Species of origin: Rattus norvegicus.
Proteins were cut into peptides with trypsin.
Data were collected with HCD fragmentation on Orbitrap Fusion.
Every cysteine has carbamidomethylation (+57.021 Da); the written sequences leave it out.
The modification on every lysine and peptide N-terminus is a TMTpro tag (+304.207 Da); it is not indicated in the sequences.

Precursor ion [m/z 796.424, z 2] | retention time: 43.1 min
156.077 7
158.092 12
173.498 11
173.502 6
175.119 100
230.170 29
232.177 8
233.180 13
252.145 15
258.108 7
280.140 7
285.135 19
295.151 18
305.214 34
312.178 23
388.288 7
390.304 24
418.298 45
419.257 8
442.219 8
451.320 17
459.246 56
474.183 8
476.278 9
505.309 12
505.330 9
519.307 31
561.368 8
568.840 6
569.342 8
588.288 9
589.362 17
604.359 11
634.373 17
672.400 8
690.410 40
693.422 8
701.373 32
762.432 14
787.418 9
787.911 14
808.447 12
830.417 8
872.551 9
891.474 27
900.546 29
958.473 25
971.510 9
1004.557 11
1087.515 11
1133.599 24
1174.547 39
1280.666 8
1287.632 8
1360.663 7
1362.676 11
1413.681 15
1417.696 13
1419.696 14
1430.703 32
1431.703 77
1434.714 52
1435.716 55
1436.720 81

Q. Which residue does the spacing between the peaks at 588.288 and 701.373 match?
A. The difference is 113.085, which corresponds to leucine or isoleucine (L/I), residue mass 113.084.

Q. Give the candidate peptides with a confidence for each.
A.
1. LSEQELEFHR: almost certain

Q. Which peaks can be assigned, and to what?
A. y1-NH3 at 158.092 | y1 at 175.119 | int(EQ) at 258.108 | int(FH) at 285.135 | y2-NH3 at 295.151 | intact tag at 305.214 | y2 at 312.178 | a1 at 390.304 | b1 at 418.298 | y3-NH3 at 442.219 | y3 at 459.246 | int(SEQE) at 474.183 | b2 at 505.330 | y4 at 588.288 | b3 at 634.373 | y5 at 701.373 | b4 at 762.432 | p-H2O(2+) at 787.418 | p-NH3(2+) at 787.911 | y6 at 830.417 | b5 at 891.474 | y7 at 958.473 | b6 at 1004.557 | y8 at 1087.515 | b7 at 1133.599 | y9 at 1174.547 | b8 at 1280.666
Another precursor seems to contribute: NGLTPLHVAAHYDNQK [z=3] - y1 at 451.320 | b2 at 476.278 | b3 at 589.362 | b4 at 690.410 | y3 at 693.422 | y4 at 808.447 | b6 at 900.546 | y5 at 971.510